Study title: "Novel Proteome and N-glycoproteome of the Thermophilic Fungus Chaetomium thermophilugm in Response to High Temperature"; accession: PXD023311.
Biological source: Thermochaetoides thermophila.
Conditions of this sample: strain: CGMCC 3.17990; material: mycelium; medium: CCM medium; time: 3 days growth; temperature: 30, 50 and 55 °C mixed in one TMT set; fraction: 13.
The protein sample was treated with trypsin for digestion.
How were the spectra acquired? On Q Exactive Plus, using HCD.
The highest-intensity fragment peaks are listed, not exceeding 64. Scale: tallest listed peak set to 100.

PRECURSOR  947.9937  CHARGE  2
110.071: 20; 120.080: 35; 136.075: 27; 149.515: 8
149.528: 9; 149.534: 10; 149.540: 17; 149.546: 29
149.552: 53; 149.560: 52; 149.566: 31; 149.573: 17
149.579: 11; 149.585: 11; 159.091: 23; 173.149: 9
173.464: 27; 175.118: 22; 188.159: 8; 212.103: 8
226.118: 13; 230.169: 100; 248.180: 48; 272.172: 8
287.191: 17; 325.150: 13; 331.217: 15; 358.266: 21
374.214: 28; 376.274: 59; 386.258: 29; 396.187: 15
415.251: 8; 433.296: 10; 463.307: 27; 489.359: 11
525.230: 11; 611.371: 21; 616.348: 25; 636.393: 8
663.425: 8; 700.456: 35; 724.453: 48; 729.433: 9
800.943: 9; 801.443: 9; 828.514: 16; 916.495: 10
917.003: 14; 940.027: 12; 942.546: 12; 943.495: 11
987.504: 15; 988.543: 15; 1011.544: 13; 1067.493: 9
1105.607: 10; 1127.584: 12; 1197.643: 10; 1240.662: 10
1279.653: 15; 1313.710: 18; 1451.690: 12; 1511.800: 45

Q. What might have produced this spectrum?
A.
1. (tmt)-TIGDIVNYMAVDAQR | high, 99%

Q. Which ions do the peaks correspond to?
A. 136.075: Y immonium, 175.118: y1, 230.169: intact tag, 331.217: b1, 374.214: y3, 616.348: b4, 729.433: b5, 942.546: b7, 1067.493: y9, 1105.607: b8, 1279.653: y11, 1451.690: y13

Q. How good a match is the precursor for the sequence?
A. From the calculated m/z, 947.9983, an error of -4.9 ppm follows.

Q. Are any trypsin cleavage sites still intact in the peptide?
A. Zero.

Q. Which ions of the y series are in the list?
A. y1, y3, y9, y11 and y13.

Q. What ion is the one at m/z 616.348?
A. m/z 616.348 corresponds to b4, i.e. the first 4 residues (TIGD), charge 1+.